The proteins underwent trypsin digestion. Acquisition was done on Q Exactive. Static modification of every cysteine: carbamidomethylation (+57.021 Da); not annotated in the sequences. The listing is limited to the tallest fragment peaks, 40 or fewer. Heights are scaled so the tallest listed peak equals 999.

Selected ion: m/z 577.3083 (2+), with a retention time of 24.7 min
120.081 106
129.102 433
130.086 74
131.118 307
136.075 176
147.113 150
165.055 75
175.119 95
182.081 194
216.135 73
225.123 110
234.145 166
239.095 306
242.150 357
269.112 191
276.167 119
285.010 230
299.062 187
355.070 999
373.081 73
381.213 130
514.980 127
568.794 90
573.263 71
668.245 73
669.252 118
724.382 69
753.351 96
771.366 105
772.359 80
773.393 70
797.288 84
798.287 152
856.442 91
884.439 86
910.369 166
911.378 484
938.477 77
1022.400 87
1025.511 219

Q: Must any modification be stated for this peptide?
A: No modification to report.

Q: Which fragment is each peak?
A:
m/z 120.081: immonium F
m/z 129.102: y(1)-H2O
m/z 130.086: y(1)-NH3
m/z 147.113: y(1)
m/z 216.135: b(2)
m/z 234.145: y(2)
m/z 381.213: y(3)
m/z 568.794: p-NH3 2+
m/z 724.382: y(6)
m/z 773.393: b(7)
m/z 938.477: y(8)
m/z 1025.511: y(9)

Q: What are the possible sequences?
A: KSDVETIFSK (99%)

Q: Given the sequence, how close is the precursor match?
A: From the calculated m/z, 577.3086, an error of -0.5 ppm follows.

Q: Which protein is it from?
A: RNA-binding protein Raly (RALY, Q9UKM9), residues 35 to 44.